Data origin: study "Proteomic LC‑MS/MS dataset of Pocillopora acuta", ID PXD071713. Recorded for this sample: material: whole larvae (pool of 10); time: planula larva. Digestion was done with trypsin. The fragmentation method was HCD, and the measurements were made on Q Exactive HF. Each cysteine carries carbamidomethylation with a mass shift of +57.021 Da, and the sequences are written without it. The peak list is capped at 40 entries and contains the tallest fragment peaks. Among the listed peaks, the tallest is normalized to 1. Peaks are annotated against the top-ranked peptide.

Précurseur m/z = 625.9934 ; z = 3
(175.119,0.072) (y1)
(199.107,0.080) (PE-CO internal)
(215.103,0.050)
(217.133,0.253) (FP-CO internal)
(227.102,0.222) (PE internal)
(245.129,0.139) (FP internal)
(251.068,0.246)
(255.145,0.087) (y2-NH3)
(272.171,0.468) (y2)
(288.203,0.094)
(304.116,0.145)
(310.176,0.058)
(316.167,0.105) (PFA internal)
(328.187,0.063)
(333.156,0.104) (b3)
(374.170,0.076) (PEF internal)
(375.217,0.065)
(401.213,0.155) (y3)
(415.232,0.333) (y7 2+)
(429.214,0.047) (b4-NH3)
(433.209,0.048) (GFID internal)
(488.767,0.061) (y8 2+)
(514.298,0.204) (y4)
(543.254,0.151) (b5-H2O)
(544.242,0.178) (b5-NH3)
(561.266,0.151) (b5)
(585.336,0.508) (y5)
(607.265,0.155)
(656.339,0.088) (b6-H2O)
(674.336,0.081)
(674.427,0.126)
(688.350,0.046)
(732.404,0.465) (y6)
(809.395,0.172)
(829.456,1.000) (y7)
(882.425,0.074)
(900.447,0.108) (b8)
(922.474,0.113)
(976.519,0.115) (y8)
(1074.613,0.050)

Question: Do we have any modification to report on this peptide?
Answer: Negative.

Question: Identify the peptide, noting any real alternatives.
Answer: QGFIDLPEFPFALEPR
Confidence in the match: 99%

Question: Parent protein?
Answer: Hcy-binding domain-containing protein (PMEA_00010961, A0AAU9VMD6, Pocillopora meandrina), residues 188 to 203.

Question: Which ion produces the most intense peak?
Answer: m/z 829.456 is identified as y7, representing the last 7 residues (PFALEPR), charge 1+.